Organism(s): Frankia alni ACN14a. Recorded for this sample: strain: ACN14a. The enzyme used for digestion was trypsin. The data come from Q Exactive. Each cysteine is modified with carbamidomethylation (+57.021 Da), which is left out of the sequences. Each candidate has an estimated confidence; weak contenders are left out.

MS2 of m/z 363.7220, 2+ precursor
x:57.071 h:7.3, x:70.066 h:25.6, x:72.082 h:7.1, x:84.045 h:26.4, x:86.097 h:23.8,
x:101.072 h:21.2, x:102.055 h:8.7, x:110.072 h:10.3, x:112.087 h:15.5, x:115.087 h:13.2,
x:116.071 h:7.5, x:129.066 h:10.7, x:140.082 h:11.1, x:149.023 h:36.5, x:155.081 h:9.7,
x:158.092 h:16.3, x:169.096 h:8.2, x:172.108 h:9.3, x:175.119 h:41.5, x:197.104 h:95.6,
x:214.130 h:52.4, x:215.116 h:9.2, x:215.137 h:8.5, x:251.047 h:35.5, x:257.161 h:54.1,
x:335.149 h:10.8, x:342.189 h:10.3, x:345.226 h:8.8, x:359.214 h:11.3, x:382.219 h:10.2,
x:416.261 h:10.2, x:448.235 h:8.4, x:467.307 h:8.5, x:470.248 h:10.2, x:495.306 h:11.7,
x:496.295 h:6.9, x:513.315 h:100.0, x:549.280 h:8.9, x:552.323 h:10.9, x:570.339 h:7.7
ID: GRPAIGR
Est. probability: 99%
Modified residues: none | Monoisotopic mass: 725.4297 Da | Bond coverage: 5 of 6 | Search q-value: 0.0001 | Source protein: Levansucrase (Beta-D-fructofuranosyl transferase) (Sucrose 6-fructosyl transferase) (FRAAL2465, Q0RMY2) | Protein positions: 143-149 | Taxon: Frankia alni | Neutral mass: 725.429 Da | Residues the ladder does not order: G1-R2
Assignments:
x:57.071 h:7.3 annotation:?, x:70.066 h:25.6 annotation:imm(P), x:72.082 h:7.1 annotation:?, x:84.045 h:26.4 annotation:?, x:86.097 h:23.8 annotation:imm(L/I),
x:101.072 h:21.2 annotation:?, x:102.055 h:8.7 annotation:?, x:110.072 h:10.3 annotation:?, x:112.087 h:15.5 annotation:imm(R-NH3), x:115.087 h:13.2 annotation:?,
x:116.071 h:7.5 annotation:?, x:129.066 h:10.7 annotation:?, x:140.082 h:11.1 annotation:?, x:149.023 h:36.5 annotation:?, x:155.081 h:9.7 annotation:?,
x:158.092 h:16.3 annotation:y1-NH3, x:169.096 h:8.2 annotation:int(PA), x:172.108 h:9.3 annotation:?, x:175.119 h:41.5 annotation:y1, x:197.104 h:95.6 annotation:b2-NH3,
x:214.130 h:52.4 annotation:b2, x:215.116 h:9.2 annotation:y2-NH3, x:215.137 h:8.5 annotation:?, x:251.047 h:35.5 annotation:?, x:257.161 h:54.1 annotation:y5++,
x:335.149 h:10.8 annotation:?, x:342.189 h:10.3 annotation:?, x:345.226 h:8.8 annotation:y3, x:359.214 h:11.3 annotation:?, x:382.219 h:10.2 annotation:b4,
x:416.261 h:10.2 annotation:y4, x:448.235 h:8.4 annotation:?, x:467.307 h:8.5 annotation:a5, x:470.248 h:10.2 annotation:?, x:495.306 h:11.7 annotation:b5,
x:496.295 h:6.9 annotation:y5-NH3, x:513.315 h:100.0 annotation:y5, x:549.280 h:8.9 annotation:?, x:552.323 h:10.9 annotation:b6, x:570.339 h:7.7 annotation:?